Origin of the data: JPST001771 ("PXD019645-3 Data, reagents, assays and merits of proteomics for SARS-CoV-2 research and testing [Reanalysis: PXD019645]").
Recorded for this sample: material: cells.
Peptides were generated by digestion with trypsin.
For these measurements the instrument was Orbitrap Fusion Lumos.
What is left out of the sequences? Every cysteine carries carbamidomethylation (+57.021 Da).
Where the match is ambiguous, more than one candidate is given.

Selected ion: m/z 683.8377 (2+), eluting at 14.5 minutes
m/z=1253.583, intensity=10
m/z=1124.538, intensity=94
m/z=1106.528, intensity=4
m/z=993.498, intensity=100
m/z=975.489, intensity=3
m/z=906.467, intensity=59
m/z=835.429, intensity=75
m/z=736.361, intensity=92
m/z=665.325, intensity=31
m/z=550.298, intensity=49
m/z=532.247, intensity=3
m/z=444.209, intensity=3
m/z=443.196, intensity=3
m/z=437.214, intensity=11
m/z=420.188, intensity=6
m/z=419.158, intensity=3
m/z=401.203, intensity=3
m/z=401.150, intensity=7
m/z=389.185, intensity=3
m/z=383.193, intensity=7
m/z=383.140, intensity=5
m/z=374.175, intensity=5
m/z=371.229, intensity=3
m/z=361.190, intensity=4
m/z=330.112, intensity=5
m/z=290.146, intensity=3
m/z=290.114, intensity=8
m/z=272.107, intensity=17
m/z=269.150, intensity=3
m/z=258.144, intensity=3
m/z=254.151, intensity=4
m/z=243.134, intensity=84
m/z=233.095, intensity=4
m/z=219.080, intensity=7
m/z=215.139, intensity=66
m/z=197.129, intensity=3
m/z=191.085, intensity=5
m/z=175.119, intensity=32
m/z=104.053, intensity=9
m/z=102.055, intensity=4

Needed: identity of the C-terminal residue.
R (arginine).

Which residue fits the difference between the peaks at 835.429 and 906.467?
The two peaks differ by 71.038; this matches alanine (A), residue mass 71.037.

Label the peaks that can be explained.
993.498: y9
1124.538: y10
736.361: y6
243.134: b2
835.429: y7
215.139: a2
906.467: y8
550.298: y4
175.119: y1
665.325: y5
272.107: internal MSA-H2O
437.214: y3
1253.583: y11
104.053: imm(M)
290.114: internal MSA
219.080: internal MS
420.188: y3-NH3
374.175: b3
191.085: internal MS-CO
1106.528: y10-H2O
102.055: imm(E)
258.144: internal SAV
419.158: internal EMSA
389.185: internal MSAV
290.146: y2
975.489: y9-H2O
532.247: b5
443.196: b4-H2O

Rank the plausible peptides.
LEMSAVADIFDR
P(correct): 99%

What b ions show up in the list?
b2, b3 and b5.

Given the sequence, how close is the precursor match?
Expected m/z 683.8372; deviation +0.7 ppm.

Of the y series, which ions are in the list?
y1, y2, y3, y4, y5, y6, y7, y8, y9, y10 and y11.